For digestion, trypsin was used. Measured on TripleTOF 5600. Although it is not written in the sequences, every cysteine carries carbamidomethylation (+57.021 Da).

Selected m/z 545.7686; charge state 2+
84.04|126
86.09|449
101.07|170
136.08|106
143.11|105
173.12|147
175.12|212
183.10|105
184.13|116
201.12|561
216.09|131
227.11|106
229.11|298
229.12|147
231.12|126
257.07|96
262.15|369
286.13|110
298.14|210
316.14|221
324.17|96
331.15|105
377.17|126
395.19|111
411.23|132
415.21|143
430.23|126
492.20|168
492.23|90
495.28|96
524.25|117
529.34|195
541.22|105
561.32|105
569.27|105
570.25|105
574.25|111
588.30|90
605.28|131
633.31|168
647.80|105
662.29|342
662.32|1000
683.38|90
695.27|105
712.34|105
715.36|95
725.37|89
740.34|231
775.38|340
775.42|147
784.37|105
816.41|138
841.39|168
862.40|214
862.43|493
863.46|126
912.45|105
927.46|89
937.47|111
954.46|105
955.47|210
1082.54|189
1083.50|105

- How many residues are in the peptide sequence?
  It contains 10 residues.

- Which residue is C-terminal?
  It is arginine (R).

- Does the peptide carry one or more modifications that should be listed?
  No, none.

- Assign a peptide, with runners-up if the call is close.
  DLSLGLDDSR [confident, 99%]

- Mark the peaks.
  86.09 imm. L/I, 175.12 y1, 201.12 a2, 229.12 b2, 262.15 y2, 286.13 int GLD, 298.14 b3-H2O, 316.14 b3, 377.17 y3, 411.23 b4-H2O, 492.20 y4, 605.28 y5, 662.32 y6, 775.38 y7, 862.43 y8

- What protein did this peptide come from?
  Cyclin-dependent kinase 13 (CDK13, Q14004), residues 1046 to 1055.

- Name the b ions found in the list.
  b2 and b3.

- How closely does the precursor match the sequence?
  The m/z should be 545.7724 in theory, so the error is -6.9 ppm.